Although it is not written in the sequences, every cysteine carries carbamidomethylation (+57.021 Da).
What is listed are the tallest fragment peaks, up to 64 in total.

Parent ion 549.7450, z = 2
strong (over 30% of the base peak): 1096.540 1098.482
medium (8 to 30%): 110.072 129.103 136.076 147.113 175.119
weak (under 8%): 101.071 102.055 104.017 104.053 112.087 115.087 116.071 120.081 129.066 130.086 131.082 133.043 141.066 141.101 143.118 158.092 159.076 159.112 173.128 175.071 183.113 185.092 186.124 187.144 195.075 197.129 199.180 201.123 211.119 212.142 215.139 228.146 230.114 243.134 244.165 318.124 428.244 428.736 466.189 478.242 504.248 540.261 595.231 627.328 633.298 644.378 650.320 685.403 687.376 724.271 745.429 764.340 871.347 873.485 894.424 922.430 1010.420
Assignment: ARFEEMCR
Assignment confidence: almost certain
PTMs: only the fixed ones | Theoretical neutral mass: 1097.4746 Da
Identified fragments: 102.06: imm E, 104.05: imm M, 112.09: imm R-NH3, 120.08: imm F, 133.04: imm C(cam), 158.09: y1-NH3+, 175.12: y1+, 211.12: b2-NH3+, 228.15: b2+, 318.12: y2-NH3+, 466.19: y3+, 504.25: b4+, 595.23: y4+, 633.30: b5+, 724.27: y5+, 764.34: b6+, 871.35: y6+, 1010.42: y7-NH3+, 1098.48: prec+

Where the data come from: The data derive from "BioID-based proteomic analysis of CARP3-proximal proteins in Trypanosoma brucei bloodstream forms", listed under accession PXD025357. The material is from Trypanosoma brucei. Sample conditions: material: cells; time: bloodstream form. Protease for the digest: trypsin. Instrument: Q Exactive. Fragments with a clear isotope pattern were recalculated as singly charged ions.